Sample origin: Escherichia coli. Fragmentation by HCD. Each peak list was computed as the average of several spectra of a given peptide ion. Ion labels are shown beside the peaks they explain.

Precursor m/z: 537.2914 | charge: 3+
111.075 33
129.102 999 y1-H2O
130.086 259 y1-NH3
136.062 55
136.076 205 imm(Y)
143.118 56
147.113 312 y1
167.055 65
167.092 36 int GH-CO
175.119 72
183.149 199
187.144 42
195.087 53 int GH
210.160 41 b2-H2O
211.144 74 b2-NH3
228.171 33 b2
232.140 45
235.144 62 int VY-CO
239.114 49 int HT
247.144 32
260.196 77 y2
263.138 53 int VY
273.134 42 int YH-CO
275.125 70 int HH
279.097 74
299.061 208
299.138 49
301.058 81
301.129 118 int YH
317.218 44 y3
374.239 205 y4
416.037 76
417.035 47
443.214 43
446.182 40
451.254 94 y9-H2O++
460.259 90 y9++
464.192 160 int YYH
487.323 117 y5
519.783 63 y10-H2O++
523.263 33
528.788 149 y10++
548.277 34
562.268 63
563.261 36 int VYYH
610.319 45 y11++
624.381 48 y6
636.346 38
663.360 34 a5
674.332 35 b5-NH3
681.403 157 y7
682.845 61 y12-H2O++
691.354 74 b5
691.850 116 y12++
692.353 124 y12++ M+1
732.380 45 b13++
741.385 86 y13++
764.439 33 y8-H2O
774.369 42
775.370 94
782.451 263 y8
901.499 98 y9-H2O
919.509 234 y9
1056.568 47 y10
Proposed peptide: KVYYHHTGHIGGIK (prob. 0.99)
Calculated monoisotopic mass: 1608.8525 Da; Protein's organism: Escherichia coli